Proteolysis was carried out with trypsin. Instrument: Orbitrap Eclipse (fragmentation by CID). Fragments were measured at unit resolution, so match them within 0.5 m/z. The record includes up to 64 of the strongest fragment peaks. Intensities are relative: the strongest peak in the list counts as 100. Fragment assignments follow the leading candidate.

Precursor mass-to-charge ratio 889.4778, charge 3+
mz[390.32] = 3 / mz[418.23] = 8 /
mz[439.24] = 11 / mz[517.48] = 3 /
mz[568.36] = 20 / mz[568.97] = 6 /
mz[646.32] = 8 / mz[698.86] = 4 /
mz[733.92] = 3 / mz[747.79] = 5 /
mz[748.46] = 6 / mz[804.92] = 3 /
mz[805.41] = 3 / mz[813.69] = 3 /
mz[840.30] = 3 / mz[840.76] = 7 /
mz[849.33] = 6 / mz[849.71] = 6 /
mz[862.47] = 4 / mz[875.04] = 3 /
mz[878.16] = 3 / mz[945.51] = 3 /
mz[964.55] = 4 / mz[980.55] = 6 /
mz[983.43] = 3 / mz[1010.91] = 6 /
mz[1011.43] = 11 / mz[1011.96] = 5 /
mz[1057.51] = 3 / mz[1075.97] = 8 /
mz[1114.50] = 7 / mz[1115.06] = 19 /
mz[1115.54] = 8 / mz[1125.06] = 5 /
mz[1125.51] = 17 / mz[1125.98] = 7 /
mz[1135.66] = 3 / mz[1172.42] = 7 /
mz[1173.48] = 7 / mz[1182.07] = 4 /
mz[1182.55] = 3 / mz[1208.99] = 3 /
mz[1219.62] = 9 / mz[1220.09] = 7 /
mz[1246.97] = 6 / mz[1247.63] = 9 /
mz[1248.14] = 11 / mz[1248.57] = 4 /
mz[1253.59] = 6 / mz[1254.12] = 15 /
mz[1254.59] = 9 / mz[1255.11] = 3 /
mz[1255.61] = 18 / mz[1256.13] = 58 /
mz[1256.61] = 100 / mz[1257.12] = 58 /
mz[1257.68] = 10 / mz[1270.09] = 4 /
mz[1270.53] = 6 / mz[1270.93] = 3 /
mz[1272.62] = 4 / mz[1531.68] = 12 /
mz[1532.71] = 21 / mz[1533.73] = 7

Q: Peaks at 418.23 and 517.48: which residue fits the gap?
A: Here the gap is 99.25, a match for valine (V) with its residue mass of 99.07.

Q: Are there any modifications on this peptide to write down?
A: Yes: a TMTpro tag on the N-terminus and a TMTpro tag on K5.

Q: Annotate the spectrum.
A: 439.24 (y(3)), 1172.42 (y(9)), 1531.68 (y(12)), 1011.43 (y(14)^2), 1075.97 (y(15)^2), 1125.51 (y(16)^2), 418.23 (b(1)), 517.48 (b(2)), 646.32 (b(3)), 1135.66 (b(5)), 568.36 (b(5)^2), 804.92 (b(9)^2), 1115.06 (b(14)^2), 1254.59 (y(10)-NH3), 390.32 (a(1))

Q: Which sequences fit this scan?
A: (+304.21)-IVEGK(+304.21)PYVNNGFWDTYR
P(correct): 99%